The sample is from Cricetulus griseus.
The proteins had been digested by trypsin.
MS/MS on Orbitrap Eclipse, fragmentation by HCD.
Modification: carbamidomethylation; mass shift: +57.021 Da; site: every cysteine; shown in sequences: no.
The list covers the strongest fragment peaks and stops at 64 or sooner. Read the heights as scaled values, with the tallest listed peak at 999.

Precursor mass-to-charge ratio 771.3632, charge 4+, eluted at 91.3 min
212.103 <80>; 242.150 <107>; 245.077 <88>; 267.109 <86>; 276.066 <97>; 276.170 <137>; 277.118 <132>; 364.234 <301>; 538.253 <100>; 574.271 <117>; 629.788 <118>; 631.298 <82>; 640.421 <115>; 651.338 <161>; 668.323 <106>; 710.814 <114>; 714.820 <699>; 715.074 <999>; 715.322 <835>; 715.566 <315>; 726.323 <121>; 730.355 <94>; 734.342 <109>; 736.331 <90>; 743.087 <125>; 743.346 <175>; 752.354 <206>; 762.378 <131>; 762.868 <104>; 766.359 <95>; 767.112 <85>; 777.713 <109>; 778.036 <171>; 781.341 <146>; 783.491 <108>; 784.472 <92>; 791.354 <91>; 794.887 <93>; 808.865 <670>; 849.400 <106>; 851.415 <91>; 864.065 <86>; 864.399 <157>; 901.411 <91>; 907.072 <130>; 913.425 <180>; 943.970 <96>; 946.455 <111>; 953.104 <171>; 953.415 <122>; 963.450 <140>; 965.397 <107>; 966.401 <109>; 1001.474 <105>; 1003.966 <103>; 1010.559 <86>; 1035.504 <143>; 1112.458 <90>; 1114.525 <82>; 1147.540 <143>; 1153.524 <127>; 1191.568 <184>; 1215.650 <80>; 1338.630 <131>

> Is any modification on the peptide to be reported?
No reportable modification.

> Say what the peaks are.
538.253 = y4; 651.338 = y5 +I; 766.359 = y6 +D; 913.425 = y7 +F; 1147.540 = y9 +PH; 574.271 = y9++; 808.865 = y13++; 946.455 = y15++ +FK; 631.298 = y15+++; 1003.966 = y16++ +D; 777.713 = y19+++ +PNL; 864.065 = y22+++ +DGS; 907.072 = y23+++ +E; 714.820 = y24++++ +H; 364.234 = b3 +ILH; 752.354 = b7; 849.400 = b8 +P; 963.450 = b9 +N; 1191.568 = b11 +LD; 1338.630 = b12 +F; 277.118 = y2-H2O; 629.788 = y10-NH3++; 864.399 = y14-NH3++; 734.342 = b7-H2O; 767.112 = prec-NH3++++; 715.074 = y24++++ iso1; 715.322 = y24++++ iso2; 715.566 = y24++++ iso3

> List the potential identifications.
ILHEDGSPNLDFKPEDQPHFDIKDEF
Assignment confidence: 99%